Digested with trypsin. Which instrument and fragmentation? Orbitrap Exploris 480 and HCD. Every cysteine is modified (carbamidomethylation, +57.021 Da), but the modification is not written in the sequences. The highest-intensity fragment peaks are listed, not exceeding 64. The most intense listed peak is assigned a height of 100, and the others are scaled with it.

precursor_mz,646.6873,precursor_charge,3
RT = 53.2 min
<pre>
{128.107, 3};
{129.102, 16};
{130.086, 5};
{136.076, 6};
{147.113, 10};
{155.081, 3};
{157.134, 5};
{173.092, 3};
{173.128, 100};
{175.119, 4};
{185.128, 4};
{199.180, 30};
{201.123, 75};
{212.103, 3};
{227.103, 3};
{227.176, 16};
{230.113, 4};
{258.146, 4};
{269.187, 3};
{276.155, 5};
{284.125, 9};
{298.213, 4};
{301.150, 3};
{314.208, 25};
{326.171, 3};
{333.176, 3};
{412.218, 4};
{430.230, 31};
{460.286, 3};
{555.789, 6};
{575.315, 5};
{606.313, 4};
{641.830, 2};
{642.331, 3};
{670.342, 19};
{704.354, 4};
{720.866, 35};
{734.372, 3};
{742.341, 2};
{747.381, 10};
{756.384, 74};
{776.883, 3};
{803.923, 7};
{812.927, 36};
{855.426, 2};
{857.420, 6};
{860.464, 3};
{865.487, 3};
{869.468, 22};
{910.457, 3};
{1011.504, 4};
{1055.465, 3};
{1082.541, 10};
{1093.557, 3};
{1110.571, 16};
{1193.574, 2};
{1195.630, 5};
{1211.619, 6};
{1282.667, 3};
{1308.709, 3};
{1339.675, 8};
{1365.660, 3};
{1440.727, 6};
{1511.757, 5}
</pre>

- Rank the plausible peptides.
  TVIIATGATPRPIGCPGEK
Certainty: 99%

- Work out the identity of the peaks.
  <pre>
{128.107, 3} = n/a;
{129.102, 16} = y1-H2O;
{130.086, 5} = y1-NH3;
{136.076, 6} = n/a;
{147.113, 10} = y1;
{155.081, 3} = int. PG;
{157.134, 5} = int. IA-CO;
{173.092, 3} = int. AT;
{173.128, 100} = a2;
{175.119, 4} = n/a;
{185.128, 4} = int. IA;
{199.180, 30} = int. II-CO;
{201.123, 75} = b2;
{212.103, 3} = int. ATG-H2O;
{227.103, 3} = n/a;
{227.176, 16} = int. II;
{230.113, 4} = int. ATG;
{258.146, 4} = y2-H2O;
{269.187, 3} = n/a;
{276.155, 5} = y2;
{284.125, 9} = int. PGE;
{298.213, 4} = int. IIA;
{301.150, 3} = int. ATGA;
{314.208, 25} = b3;
{326.171, 3} = n/a;
{333.176, 3} = y3;
{412.218, 4} = y4-H2O;
{430.230, 31} = y4;
{460.286, 3} = n/a;
{555.789, 6} = y10 2+;
{575.315, 5} = n/a;
{606.313, 4} = y11 2+;
{641.830, 2} = y12 2+;
{642.331, 3} = y12 2+ 13C;
{670.342, 19} = y13 2+;
{704.354, 4} = n/a;
{720.866, 35} = y14 2+;
{734.372, 3} = n/a;
{742.341, 2} = n/a;
{747.381, 10} = y15-H2O 2+;
{756.384, 74} = y15 2+;
{776.883, 3} = n/a;
{803.923, 7} = y16-H2O 2+;
{812.927, 36} = y16 2+;
{855.426, 2} = n/a;
{857.420, 6} = y8;
{860.464, 3} = y17-H2O 2+;
{865.487, 3} = n/a;
{869.468, 22} = y17 2+;
{910.457, 3} = n/a;
{1011.504, 4} = n/a;
{1055.465, 3} = n/a;
{1082.541, 10} = n/a;
{1093.557, 3} = n/a;
{1110.571, 16} = y10;
{1193.574, 2} = n/a;
{1195.630, 5} = n/a;
{1211.619, 6} = y11;
{1282.667, 3} = y12;
{1308.709, 3} = n/a;
{1339.675, 8} = y13;
{1365.660, 3} = n/a;
{1440.727, 6} = y14;
{1511.757, 5} = y15
</pre>

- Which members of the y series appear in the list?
  y1, y2, y3, y4, y8, y10, y11, y12, y13, y14, y15, y16 and y17.

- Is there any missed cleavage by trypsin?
  No missed sites.

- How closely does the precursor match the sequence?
  The expected m/z is 646.6874, making the error -0.2 ppm.